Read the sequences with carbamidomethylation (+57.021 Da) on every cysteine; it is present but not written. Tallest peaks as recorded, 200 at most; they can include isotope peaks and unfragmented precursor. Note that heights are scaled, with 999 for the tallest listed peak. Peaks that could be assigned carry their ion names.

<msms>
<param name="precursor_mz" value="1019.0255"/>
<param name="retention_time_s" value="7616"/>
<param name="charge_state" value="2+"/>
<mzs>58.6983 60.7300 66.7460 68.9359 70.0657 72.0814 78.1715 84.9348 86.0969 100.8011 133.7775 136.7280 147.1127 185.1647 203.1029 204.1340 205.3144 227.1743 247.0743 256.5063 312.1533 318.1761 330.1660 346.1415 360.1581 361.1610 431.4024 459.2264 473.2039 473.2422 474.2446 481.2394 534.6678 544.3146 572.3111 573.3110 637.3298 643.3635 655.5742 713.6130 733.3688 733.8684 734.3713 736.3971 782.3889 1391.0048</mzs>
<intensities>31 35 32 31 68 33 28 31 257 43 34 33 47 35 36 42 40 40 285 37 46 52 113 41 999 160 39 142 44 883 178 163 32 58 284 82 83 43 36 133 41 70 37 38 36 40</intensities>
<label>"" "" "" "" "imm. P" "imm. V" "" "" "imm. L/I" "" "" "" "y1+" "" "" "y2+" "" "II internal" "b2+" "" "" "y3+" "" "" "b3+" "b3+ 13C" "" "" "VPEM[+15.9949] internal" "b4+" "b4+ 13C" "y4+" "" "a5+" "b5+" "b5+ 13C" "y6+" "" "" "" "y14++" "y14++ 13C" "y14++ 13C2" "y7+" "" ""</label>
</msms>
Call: DMIIVPEM[+15.9949]IGSVVGVYNGK
Chance of being right: 0.99
Modifications: oxidation on M8; Calculated monoisotopic mass: 2036.0322 Da; Error: +2.1 ppm; Bonds covered: 10 of 18; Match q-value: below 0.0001; Species: Cryptococcus neoformans

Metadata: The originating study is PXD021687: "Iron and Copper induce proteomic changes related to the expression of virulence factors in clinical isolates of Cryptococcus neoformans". The biological source of the sample is Cryptococcus neoformans VNI. Sample details: strain: clinical isolate 2807 (VNI); material: cytoplasmic protein extract of yeast cells; medium: minimal medium. Digest: trypsin. Instrument = Q Exactive HF.